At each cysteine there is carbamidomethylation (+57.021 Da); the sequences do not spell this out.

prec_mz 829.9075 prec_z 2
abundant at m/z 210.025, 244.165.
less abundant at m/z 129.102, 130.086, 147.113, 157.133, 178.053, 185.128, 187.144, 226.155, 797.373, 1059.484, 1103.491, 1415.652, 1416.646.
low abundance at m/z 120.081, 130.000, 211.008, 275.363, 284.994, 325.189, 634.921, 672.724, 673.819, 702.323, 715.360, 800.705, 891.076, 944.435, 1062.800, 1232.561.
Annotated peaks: imm(F) 120.081, y1-H2O 129.102, y1-NH3 130.086, y1 147.113, a2 157.133, b2 185.128, y2-H2O 226.155, y2 244.165, b7 715.360, y7 797.373, y8 944.435, y9 1059.484, b13 1415.652, b13 isotope 1416.646
Putative peptide: ALEGTKDFGYFADPK, probability 0.90
Molecular formula: C77H111N17O24 | Theoretical neutral mass: 1657.7988 Da | Error: +1.0 ppm | Backbone bonds with an ion: 6 of 14 | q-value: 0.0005 | Measured neutral mass: 1657.800 Da | Stretches of unproven order: A1-L2, E3-K6, G9-D13

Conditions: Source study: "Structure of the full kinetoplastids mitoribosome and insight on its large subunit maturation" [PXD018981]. The study covers Leishmania tarentolae and Trypanosoma cruzi cruzi. Proteolytic enzyme: trypsin. The instrument used was Q Exactive.